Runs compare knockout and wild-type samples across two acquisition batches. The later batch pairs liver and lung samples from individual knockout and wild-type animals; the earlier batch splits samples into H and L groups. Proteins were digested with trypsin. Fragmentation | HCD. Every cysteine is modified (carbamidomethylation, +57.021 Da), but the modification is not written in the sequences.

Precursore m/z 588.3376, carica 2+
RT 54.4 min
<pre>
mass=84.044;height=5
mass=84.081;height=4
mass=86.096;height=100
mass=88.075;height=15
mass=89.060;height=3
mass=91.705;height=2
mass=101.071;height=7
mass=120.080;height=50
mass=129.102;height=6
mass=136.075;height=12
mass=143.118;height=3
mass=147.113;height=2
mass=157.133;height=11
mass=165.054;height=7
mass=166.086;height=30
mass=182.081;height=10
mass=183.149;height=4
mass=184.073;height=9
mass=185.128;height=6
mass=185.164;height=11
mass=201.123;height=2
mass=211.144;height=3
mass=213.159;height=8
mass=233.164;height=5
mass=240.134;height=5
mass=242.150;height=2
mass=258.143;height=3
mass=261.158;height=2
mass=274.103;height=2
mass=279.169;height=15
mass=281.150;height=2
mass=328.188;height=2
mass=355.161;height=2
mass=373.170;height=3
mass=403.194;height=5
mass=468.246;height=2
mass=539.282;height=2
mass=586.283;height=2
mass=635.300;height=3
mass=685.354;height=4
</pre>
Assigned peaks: y(1) +F 166.09; y(2) +L 279.17; b(2) +AL 185.13; b(6) 586.28; b(7) +V 685.35; y(2)-H2O 261.16; a(2) 157.13; int VI-CO 185.16; int VI 213.16; int LQ 242.15; int SAD 274.10; int DVI 328.19; int SADV 373.17; imm(Q-NH3) 84.04; imm(L/I) 86.10; imm(Q) 101.07; imm(F) 120.08
Proposed sequence: ALQSADVIVLF
Conf.: 0.99
Modified residues: none
Molecular formula: C55H90N12O16
Share of listed intensity explained: 70%
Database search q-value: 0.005
Observed mass: 1174.661 Da
Cleavage: one end was not made by the enzyme
Order not fixed by the main ion series: A1-L2, Q3-D6, I8-V9